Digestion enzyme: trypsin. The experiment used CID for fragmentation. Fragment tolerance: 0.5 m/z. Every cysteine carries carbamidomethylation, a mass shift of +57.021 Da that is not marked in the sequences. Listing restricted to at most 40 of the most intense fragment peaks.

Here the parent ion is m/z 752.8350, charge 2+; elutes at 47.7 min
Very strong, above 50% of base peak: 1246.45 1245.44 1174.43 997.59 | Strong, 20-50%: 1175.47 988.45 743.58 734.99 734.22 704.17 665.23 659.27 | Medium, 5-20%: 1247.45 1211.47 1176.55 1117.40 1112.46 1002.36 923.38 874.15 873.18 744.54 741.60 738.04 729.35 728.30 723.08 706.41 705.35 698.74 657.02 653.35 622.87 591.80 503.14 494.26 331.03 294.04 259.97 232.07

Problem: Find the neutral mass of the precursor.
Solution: Applying (m/z − 1.00728) × 2 yields 1503.655 Da.

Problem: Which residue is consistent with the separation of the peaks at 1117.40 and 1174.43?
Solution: The gap amounts to 57.03; the matching residue is glycine (G) at residue mass 57.02.

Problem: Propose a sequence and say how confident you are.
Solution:
1) CVAGDEESYTVFK - 0.99

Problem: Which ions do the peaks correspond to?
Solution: 232.07 a2 | 259.97 b2 | 294.04 y2 | 331.03 b3 | 494.26 y4 | 503.14 b5 | 743.58 precursor-H2O²⁺ | 873.18 y7 | 1002.36 y8 | 1112.46 b10 | 1117.40 y9 | 1174.43 y10 | 1175.47 y10 isotope | 1211.47 b11 | 1245.44 y11 | 1246.45 y11 isotope

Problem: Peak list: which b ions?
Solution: b2, b3, b5, b10 and b11.

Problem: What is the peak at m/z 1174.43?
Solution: That peak, m/z 1174.43, is y10: the last 10 residues (GDEESYTVFK), charge 1+.

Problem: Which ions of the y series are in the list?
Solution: y2, y4, y7, y8, y9, y10 and y11.